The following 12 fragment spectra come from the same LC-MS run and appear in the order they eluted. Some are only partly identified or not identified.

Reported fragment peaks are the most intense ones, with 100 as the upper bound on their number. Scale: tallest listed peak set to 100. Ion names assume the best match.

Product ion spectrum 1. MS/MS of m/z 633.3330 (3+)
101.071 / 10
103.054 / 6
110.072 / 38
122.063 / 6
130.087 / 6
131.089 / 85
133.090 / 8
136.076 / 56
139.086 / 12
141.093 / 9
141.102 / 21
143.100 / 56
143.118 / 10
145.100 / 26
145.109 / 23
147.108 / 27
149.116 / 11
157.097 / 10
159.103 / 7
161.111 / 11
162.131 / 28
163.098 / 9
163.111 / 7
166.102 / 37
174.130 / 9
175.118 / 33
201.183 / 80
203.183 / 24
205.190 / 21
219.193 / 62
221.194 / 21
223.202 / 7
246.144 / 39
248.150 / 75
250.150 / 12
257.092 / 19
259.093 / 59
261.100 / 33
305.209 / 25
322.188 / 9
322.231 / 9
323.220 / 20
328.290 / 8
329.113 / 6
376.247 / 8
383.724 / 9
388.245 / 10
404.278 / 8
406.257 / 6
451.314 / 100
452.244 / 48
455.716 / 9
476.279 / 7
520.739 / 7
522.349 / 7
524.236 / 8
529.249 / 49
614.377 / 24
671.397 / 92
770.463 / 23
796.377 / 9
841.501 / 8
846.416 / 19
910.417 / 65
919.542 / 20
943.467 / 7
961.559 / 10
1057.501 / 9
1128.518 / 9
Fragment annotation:
| m/z | ion |
|---|---|
| 451.314 | y1 +K[iTRAQ8plex] |
| 614.377 | y2 +Y |
| 671.397 | y3 +G |
| 770.463 | y4 +V |
| 841.501 | y5 +A |
| 452.244 | b1 +[iTRAQ8plex]-M[Oxidation] |
| 796.377 | b4 +TQN[Deamidated] |
| 910.417 | b5 +N |
| 1128.518 | b7 +FA |
| 846.416 | b5-CH4SO |
| 101.071 | Q immonium |
| 136.076 | Y immonium |
| 305.209 | whole tag |
Shortlist: {"[iTRAQ8plex]-M[Oxidation]TQN[Deamidated]NFAVGYK[iTRAQ8plex]": "favoured", "[iTRAQ8plex]-M[Oxidation]TQNN[Deamidated]FAVGYK[iTRAQ8plex]": "outside chance", "[iTRAQ8plex]-M[Oxidation]TQ[Deamidated]NNFAVGYK[iTRAQ8plex]": "outside chance"}
Same sequence; the site is what is uncertain.

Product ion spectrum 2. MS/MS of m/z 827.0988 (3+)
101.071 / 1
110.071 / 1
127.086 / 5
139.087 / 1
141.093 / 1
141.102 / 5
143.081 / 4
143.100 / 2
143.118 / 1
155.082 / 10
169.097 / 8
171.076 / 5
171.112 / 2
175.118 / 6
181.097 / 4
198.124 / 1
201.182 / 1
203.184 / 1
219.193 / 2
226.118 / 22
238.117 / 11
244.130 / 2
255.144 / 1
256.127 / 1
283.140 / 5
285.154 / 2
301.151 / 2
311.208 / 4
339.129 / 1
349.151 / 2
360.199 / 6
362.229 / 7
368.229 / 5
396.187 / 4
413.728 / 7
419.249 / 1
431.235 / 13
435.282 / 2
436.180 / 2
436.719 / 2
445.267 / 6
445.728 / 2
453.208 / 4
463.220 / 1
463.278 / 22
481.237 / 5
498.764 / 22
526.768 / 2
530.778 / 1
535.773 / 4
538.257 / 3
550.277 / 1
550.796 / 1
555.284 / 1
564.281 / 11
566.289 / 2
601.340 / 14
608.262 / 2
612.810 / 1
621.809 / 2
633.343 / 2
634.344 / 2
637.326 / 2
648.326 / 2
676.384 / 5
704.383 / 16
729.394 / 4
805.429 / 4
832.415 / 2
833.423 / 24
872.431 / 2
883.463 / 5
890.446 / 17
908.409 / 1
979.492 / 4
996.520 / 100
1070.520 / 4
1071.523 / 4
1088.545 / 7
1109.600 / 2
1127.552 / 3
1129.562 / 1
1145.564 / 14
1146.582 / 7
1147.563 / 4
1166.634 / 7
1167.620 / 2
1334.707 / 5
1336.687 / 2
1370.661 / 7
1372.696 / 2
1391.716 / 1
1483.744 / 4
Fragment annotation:
| m/z | ion |
|---|---|
| 175.118 | y1 +R |
| 360.199 | y3 +GQ |
| 431.235 | y4 +A |
| 601.340 | y6 +GI |
| 729.394 | y7 +Q |
| 413.728 | y8^2 +P |
| 883.463 | y9 +G |
| 996.520 | y10 +P[Oxidation] |
| 498.764 | y10^2 |
| 1109.600 | y11 +I |
| 1166.634 | y12 +G |
| 1334.707 | y14 +PA |
| 1391.716 | y15 +G |
| 362.229 | b1 +[iTRAQ8plex]-G |
| 463.278 | b2 +T |
| 633.343 | b4 +P[Oxidation]G |
| 704.383 | b5 +A |
| 833.423 | b6 +E |
| 890.446 | b7 +G |
| 1088.545 | b9 +PT |
| 1145.564 | b10 +G |
| 1370.661 | b13 +PAG |
| 1483.744 | b14 +I |
| 979.492 | y10-NH3 |
| 445.267 | b2-H2O |
| 872.431 | b7-H2O |
| 1070.520 | b9-H2O |
| 1127.552 | b10-H2O |
| 435.282 | a2 |
| 676.384 | a5 |
| 805.429 | a6 |
| 127.086 | int GP-CO |
| 141.102 | int PA-CO |
| 143.081 | int P[Oxidation]G-CO |
| 143.118 | int GI-CO |
| 155.082 | int GP |
| 169.097 | int PA |
| 171.076 | int P[Oxidation]G |
| 171.112 | int GI |
| 198.124 | int PQ-CO |
| 226.118 | int PQ |
| 238.117 | int GPT-H2O |
| 256.127 | int GPT |
| 283.140 | int GPQ |
| 396.187 | int P[Oxidation]GPQ |
| 453.208 | int P[Oxidation]GPQG |
| 481.237 | int PTGPAG |
| 566.289 | int P[Oxidation]GPQGI |
| 101.071 | Q immonium |
| 1071.523 | b9-H2O+i |
Shortlist: {"[iTRAQ8plex]-GTP[Oxidation]GAEGPTGPAGIP[Oxidation]GPQGIAGQR": "favoured"}

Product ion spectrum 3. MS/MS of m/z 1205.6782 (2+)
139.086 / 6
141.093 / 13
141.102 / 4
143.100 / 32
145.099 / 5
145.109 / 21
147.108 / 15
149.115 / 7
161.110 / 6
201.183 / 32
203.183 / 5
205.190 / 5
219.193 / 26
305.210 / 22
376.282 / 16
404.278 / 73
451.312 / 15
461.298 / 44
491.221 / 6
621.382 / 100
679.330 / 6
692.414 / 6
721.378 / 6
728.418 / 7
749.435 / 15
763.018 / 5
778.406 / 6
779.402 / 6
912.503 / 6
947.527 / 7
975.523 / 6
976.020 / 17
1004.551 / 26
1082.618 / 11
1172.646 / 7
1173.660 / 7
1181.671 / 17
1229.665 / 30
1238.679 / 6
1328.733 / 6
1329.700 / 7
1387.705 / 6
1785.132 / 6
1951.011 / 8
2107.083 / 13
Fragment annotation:
| m/z | ion |
|---|---|
| 451.312 | y1 +K[iTRAQ8plex] |
| 621.382 | y3 +P[Oxidation]G |
| 692.414 | y4 +A |
| 749.435 | y5 +G |
| 947.527 | y7 +PT |
| 1004.551 | y8 +G |
| 1172.646 | y10 +PA |
| 1229.665 | y11 +G |
| 1328.733 | y12 +V |
| 975.523 | y19^2 |
| 404.278 | b1 +[iTRAQ8plex]-V |
| 461.298 | b2 +G |
| 728.418 | b5 +PP[Oxidation]G |
| 912.503 | b7 +PS |
| 1181.671 | b10 +GIV |
| 376.282 | a1 |
| 305.210 | whole tag |
| 1173.660 | y10+i |
Shortlist: {"[iTRAQ8plex]-VGPP[Oxidation]GPSGIVGPAGPTGAP[Oxidation]GK[iTRAQ8plex]": "favoured"}

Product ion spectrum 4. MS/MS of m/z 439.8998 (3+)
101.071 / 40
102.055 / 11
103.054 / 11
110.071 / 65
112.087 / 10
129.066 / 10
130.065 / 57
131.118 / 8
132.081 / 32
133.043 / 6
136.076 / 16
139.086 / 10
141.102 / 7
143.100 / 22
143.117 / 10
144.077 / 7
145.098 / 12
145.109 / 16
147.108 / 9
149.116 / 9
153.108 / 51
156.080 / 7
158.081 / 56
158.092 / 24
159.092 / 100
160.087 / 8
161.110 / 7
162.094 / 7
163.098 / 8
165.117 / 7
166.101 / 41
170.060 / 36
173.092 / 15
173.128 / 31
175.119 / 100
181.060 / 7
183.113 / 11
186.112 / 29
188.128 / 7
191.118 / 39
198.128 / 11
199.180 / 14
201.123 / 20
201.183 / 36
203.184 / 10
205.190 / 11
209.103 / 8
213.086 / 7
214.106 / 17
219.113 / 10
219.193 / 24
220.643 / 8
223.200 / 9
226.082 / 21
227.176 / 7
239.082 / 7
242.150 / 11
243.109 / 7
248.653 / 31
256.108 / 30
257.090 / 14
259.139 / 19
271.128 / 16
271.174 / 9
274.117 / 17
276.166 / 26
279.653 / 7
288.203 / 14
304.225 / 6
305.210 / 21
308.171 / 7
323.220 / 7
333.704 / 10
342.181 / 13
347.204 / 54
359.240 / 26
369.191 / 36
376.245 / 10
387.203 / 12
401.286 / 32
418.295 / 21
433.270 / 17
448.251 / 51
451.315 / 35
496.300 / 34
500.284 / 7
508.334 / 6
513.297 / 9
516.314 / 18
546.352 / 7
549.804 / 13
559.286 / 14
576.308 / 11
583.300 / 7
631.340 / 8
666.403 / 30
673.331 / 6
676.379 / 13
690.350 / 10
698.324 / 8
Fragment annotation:
| m/z | ion |
|---|---|
| 175.119 | y1 +R |
| 276.166 | y2 +T |
| 347.204 | y3 +A |
| 448.251 | y4 +T |
| 576.308 | y5 +Q |
| 690.350 | y6 +N |
| 274.117 | b2 +WS |
| 387.203 | b3 +L |
| 500.284 | b4 +L |
| 158.092 | y1-NH3 |
| 259.139 | y2-NH3 |
| 559.286 | y5-NH3 |
| 279.653 | y5-H2O^2 |
| 673.331 | y6-NH3 |
| 256.108 | b2-H2O |
| 369.191 | b3-H2O |
| 101.071 | Q immonium |
| 112.087 | R-NH3 immonium |
| 159.092 | W immonium |
Shortlist: {"WSLLQNQTATR": "secure"}
PTMs: none; Matched intensity: 30%

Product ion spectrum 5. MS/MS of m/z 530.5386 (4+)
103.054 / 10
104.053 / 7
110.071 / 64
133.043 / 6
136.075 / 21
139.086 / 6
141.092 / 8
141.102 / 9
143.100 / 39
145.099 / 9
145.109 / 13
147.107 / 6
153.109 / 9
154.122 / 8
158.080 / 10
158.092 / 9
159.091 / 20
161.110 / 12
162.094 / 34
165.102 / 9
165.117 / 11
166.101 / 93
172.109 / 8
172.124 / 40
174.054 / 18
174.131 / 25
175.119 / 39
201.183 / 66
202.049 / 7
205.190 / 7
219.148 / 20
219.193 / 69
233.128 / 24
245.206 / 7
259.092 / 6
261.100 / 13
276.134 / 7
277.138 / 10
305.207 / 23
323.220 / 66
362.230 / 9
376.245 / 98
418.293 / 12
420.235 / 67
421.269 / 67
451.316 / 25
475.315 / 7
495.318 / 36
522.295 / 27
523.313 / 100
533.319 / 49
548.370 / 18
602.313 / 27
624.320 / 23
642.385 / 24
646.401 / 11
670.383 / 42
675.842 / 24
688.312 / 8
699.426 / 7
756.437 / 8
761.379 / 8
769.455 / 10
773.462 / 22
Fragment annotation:
| m/z | ion |
|---|---|
| 451.316 | y1 +K[iTRAQ8plex] |
| 548.370 | y2 +P |
| 421.269 | y4^2 +HR |
| 522.295 | y6^2 +SD |
| 602.313 | y7^2 +C[Carbamidomethyl] |
| 675.842 | y8^2 +F |
| 376.245 | b1 +[iTRAQ8plex]-A |
| 523.313 | b2 +F |
| 670.383 | b3 +F |
| 769.455 | b4 +V |
| 495.318 | a2 |
| 642.385 | a3 |
| 110.071 | H immonium |
| 133.043 | C(cam) immonium |
Shortlist: {"[iTRAQ8plex]-AFFVFC[Carbamidomethyl]SDHRPK[iTRAQ8plex]": "secure"}
PTMs: an iTRAQ 8-plex tag on the N-terminus, carbamidomethylation on C6 and an iTRAQ 8-plex tag on K12; Matched intensity: 36%

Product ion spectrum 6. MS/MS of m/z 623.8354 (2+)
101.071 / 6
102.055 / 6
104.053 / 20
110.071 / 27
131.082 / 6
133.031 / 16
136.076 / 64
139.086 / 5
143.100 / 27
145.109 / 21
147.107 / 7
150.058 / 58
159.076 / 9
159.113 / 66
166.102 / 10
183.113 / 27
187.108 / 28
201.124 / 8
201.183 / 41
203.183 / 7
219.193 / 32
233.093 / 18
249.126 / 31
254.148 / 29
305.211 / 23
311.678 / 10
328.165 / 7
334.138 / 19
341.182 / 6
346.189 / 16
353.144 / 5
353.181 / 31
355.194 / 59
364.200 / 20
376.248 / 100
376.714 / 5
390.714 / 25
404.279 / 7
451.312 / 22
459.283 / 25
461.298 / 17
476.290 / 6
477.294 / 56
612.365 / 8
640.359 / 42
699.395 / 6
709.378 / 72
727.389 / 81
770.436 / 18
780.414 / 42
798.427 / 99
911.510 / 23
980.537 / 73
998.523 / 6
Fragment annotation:
| m/z | ion |
|---|---|
| 150.058 | y1 +M |
| 249.126 | y2 +V |
| 376.248 | b1 +[iTRAQ8plex]-A |
| 477.294 | b2 +T |
| 640.359 | b3 +Y |
| 727.389 | b4 +S |
| 798.427 | b5 +A |
| 911.510 | b6 +L |
| 459.283 | b2-H2O |
| 709.378 | b4-H2O |
| 780.414 | b5-H2O |
| 980.537 | b7-H2O |
| 612.365 | a3 |
| 699.395 | a4 |
| 770.436 | a5 |
| 131.082 | int SA-CO |
| 159.076 | int SA |
| 159.113 | int SV-CO |
| 183.113 | int LS-H2O |
| 187.108 | int SV |
| 201.124 | int LS |
| 104.053 | M immonium |
| 136.076 | Y immonium |
| 305.211 | whole tag |
Shortlist: {"[iTRAQ8plex]-ATYSALSVM": "secure"}
PTMs: an iTRAQ 8-plex tag on the N-terminus; Matched intensity: 66%

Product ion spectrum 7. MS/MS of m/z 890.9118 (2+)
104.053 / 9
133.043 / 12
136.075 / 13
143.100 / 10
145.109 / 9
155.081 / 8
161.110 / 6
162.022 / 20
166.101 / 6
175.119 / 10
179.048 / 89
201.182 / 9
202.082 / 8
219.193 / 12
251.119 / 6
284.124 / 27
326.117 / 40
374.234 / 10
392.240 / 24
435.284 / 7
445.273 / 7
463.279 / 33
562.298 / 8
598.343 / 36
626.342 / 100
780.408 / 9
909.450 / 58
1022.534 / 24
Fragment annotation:
| m/z | ion |
|---|---|
| 179.048 | y1 +C[Carbamidomethyl] |
| 326.117 | y2 +F |
| 392.240 | b1 +[iTRAQ8plex]-S |
| 463.279 | b2 +A |
| 626.342 | b3 +Y |
| 780.408 | b5 +PG |
| 909.450 | b6 +E |
| 1022.534 | b7 +I |
| 445.273 | b2-H2O |
| 435.284 | a2 |
| 598.343 | a3 |
| 155.081 | int PG |
| 202.082 | int SN |
| 284.124 | int PGE |
| 104.053 | M immonium |
| 133.043 | C(cam) immonium |
| 136.075 | Y immonium |
Shortlist: {"[iTRAQ8plex]-SAYPGEITSNMFC[Carbamidomethyl]": "secure"}
PTMs: an iTRAQ 8-plex tag on the N-terminus and carbamidomethylation on C13; Matched intensity: 83%

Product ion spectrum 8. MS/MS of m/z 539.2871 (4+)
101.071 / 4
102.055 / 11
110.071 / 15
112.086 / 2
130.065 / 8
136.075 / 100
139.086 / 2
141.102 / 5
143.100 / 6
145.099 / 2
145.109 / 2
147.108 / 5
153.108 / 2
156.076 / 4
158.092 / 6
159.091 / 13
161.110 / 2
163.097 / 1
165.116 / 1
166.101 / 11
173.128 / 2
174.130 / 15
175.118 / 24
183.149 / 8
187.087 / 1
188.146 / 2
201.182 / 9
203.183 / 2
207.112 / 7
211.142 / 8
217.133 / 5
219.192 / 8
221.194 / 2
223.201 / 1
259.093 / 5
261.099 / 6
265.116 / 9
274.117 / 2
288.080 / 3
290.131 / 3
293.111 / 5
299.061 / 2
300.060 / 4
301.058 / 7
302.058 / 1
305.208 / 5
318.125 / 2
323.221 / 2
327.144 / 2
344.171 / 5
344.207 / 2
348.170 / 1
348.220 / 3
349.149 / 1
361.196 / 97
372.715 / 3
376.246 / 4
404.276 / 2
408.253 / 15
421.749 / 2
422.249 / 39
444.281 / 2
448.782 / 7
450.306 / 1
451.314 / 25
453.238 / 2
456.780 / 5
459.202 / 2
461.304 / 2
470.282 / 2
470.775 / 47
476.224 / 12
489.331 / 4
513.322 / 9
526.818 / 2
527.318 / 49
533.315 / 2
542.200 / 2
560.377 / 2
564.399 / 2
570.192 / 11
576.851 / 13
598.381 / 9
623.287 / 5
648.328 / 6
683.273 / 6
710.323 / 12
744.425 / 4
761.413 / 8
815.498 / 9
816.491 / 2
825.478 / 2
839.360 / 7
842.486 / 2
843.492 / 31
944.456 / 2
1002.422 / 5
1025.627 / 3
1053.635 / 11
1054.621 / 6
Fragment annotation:
| m/z | ion |
|---|---|
| 175.118 | y1 +R |
| 361.196 | y2 +W |
| 476.224 | y3 +N[Deamidated] |
| 623.287 | y4 +F |
| 710.323 | y5 +S |
| 839.360 | y6 +E |
| 1002.422 | y7 +Y |
| 461.304 | b1 +[iTRAQ8plex]-R |
| 344.207 | b3^2 +PE |
| 744.425 | b4 +G |
| 372.715 | b4^2 |
| 843.492 | b5 +V |
| 422.249 | b5^2 |
| 470.775 | b6^2 +P |
| 1053.635 | b7 +L |
| 527.318 | b7^2 |
| 576.851 | b8^2 +V |
| 158.092 | y1-NH3 |
| 344.171 | y2-NH3 |
| 459.202 | y3-NH3 |
| 825.478 | b5-H2O |
| 815.498 | a5 |
| 1025.627 | a7 |
| 183.149 | int PL-CO |
| 211.142 | int PL |
| 265.116 | int YE-CO |
| 293.111 | int YE |
| 102.055 | E immonium |
| 112.086 | R-NH3 immonium |
| 136.075 | Y immonium |
| 159.091 | W immonium |
| 305.208 | whole tag |
Shortlist: {"[iTRAQ8plex]-RPEGVPLVYESFN[Deamidated]WR": "secure"}
PTMs: an iTRAQ 8-plex tag on the N-terminus and deamidation on N13; Matched intensity: 64%

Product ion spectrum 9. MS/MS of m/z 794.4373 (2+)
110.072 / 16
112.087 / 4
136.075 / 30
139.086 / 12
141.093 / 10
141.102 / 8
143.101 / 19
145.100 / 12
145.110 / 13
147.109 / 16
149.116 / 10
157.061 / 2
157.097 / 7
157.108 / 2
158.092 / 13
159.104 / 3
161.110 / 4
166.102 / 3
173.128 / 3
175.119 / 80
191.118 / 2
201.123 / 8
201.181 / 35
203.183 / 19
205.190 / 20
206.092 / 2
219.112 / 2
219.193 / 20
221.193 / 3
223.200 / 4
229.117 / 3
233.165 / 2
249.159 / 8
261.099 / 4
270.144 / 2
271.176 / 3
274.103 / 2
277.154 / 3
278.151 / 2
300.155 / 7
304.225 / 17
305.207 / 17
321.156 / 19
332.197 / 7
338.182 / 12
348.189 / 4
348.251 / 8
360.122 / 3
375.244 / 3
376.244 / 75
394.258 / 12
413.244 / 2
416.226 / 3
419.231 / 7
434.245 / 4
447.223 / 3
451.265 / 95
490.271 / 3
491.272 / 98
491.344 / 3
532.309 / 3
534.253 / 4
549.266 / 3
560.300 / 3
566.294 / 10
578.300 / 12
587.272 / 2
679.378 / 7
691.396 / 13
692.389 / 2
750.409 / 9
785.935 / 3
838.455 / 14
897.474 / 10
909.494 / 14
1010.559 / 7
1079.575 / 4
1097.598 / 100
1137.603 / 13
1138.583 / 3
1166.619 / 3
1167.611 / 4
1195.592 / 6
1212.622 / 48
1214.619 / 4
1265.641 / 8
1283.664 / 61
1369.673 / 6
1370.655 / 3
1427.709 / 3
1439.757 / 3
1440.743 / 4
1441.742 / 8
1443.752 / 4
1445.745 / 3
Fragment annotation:
| m/z | ion |
|---|---|
| 175.119 | y1 +R |
| 338.182 | y2 +Y |
| 451.265 | y3 +L |
| 566.294 | y4 +D |
| 679.378 | y5 +L |
| 750.409 | y6 +A |
| 897.474 | y7 +F |
| 1010.559 | y8 +L |
| 1097.598 | y9 +S |
| 1212.622 | y10 +N[Deamidated] |
| 376.244 | b1 +[iTRAQ8plex]-A |
| 491.272 | b2 +N[Deamidated] |
| 578.300 | b3 +S |
| 691.396 | b4 +L |
| 838.455 | b5 +F |
| 909.494 | b6 +A |
| 1137.603 | b8 +LD |
| 157.108 | y1-H2O |
| 158.092 | y1-NH3 |
| 321.156 | y2-NH3 |
| 434.245 | y3-NH3 |
| 549.266 | y4-NH3 |
| 1079.575 | y9-H2O |
| 1195.592 | y10-NH3 |
| 560.300 | b3-H2O |
| 348.251 | a1 |
| 785.935 | p-NH3^2 |
| 173.128 | int SL-CO |
| 191.118 | int FA-CO |
| 201.123 | int SL |
| 219.112 | int FA |
| 229.117 | int LD |
| 249.159 | int LY-CO |
| 277.154 | int LY |
| 300.155 | int ALD |
| 332.197 | int LFA |
| 348.189 | int SLF |
| 447.223 | int FALD |
| 112.087 | R-NH3 immonium |
| 136.075 | Y immonium |
Shortlist: {"[iTRAQ8plex]-AN[Deamidated]SLFALDLYR": "secure"}
PTMs: an iTRAQ 8-plex tag on the N-terminus and deamidation on N2; Matched intensity: 63%

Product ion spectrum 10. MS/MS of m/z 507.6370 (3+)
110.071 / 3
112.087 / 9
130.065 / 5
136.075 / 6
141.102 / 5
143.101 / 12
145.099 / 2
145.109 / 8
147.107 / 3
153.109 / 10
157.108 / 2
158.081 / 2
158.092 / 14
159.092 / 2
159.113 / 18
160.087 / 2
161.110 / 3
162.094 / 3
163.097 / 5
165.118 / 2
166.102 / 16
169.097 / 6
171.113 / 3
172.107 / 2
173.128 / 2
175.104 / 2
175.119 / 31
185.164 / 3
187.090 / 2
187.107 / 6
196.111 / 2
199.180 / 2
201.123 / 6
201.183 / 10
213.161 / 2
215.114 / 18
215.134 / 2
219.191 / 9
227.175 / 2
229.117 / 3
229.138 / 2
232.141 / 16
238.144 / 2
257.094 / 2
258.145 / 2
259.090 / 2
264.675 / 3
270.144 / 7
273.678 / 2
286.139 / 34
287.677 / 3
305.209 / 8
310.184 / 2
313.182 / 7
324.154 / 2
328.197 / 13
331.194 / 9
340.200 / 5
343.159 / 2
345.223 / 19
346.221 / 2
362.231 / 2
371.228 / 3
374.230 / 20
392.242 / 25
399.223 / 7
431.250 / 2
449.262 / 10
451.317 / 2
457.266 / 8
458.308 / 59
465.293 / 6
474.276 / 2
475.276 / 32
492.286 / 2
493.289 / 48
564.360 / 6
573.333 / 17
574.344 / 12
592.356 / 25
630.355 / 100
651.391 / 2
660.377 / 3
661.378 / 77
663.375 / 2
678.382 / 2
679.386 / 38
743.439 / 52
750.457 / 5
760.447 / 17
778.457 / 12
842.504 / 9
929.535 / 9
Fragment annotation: no assignments
Shortlist: unknown

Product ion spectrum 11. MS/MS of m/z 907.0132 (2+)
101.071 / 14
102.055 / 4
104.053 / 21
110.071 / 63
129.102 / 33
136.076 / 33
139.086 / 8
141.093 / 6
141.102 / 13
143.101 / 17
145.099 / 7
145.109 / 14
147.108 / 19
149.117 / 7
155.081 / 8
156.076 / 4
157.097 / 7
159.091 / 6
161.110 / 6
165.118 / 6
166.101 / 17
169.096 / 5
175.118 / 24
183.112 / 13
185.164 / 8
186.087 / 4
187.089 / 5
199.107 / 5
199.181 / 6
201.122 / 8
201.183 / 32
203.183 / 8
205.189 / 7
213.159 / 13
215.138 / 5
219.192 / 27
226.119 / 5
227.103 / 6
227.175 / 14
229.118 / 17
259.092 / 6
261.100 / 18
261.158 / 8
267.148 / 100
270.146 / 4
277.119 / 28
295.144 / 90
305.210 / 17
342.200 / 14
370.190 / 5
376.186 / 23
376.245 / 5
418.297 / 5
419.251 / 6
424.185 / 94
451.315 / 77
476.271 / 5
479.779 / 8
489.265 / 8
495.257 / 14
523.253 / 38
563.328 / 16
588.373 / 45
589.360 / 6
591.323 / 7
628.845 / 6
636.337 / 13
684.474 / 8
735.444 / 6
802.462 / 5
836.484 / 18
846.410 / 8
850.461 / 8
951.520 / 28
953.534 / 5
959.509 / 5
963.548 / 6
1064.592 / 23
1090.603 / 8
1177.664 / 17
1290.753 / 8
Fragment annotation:
| m/z | ion |
|---|---|
| 451.315 | y1 +K[iTRAQ8plex] |
| 588.373 | y2 +H |
| 735.444 | y3 +F |
| 836.484 | y4 +T |
| 951.520 | y5 +D |
| 1064.592 | y6 +I |
| 1290.753 | y8 +IL |
| 295.144 | b2 +FF |
| 424.185 | b3 +E |
| 523.253 | b4 +V |
| 636.337 | b5 +I |
| 959.509 | b8-H2O |
| 267.148 | a2 |
| 495.257 | a4 |
| 185.164 | int VI-CO |
| 199.181 | int IL-CO |
| 201.122 | int EV-CO |
| 213.159 | int VI |
| 227.175 | int IL |
| 229.118 | int EV |
| 277.119 | int FE |
| 342.200 | int EVI |
| 376.186 | int FEV |
| 102.055 | E immonium |
| 110.071 | H immonium |
| 305.210 | whole tag |
Shortlist: {"FFEVILIDTFHK[iTRAQ8plex]": "secure"}
PTMs: an iTRAQ 8-plex tag on K12; Matched intensity: 57%

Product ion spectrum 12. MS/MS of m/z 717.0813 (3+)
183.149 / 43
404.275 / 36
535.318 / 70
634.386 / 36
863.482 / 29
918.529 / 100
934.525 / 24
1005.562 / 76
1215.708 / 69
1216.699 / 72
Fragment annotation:
| m/z | ion |
|---|---|
| 918.529 | y8 |
| 1005.562 | y9 +S |
| 1215.708 | y11 +PI |
| 404.275 | b1 +[iTRAQ8plex]-V |
| 535.318 | b2 +M |
| 634.386 | b3 +V |
| 863.482 | b6 +TGA |
| 934.525 | b7 +A |
Shortlist: {"[iTRAQ8plex]-VMVTGAAPISPSVLSFLR": "probable"}
PTMs: an iTRAQ 8-plex tag on the N-terminus; Matched intensity: 79%

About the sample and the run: Taxonomy: Ctenopharyngodon idella. The proteins were cleaved with trypsin. For these measurements the instrument was Q Exactive.